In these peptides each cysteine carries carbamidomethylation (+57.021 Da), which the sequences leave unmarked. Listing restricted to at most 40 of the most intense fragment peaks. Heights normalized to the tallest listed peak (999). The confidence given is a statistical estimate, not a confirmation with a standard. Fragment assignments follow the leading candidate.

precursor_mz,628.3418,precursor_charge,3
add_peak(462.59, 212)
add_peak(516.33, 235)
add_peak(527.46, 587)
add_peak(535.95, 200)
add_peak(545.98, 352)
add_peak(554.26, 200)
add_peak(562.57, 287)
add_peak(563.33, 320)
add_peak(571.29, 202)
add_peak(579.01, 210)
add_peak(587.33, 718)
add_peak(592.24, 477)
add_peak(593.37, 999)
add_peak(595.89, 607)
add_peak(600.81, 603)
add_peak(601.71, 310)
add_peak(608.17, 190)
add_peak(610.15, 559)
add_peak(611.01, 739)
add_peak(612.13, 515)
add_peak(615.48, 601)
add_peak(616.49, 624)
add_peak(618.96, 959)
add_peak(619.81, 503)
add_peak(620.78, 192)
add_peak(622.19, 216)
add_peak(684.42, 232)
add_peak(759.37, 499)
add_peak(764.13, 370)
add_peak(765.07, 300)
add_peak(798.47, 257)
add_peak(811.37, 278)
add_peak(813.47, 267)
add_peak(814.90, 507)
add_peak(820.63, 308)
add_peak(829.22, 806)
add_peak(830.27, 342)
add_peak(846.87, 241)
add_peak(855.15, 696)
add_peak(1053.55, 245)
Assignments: 516.33 (y4); 759.37 (y6); 829.22 (y15 2+); 554.26 (b5); 811.37 (b8); 462.59 (b9 2+); 1053.55 (b10); 527.46 (b10 2+); 684.42 (b13 2+); 798.47 (b15 2+); 855.15 (b16 2+); 813.47 (y7-NH3); 611.01 (b12-H2O 2+)
Proposed sequence: ILLDVADALEANEDLIR
Reliability: 0.90
Mods: none; Matched intensity: 31%; Residues the ladder does not order: L3-V5, A6-A8, N12-E13, D14-L15

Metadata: Cleavage enzyme: trypsin. Fragmentation by CID. Low-resolution MS/MS; allow 0.5 m/z on fragment masses.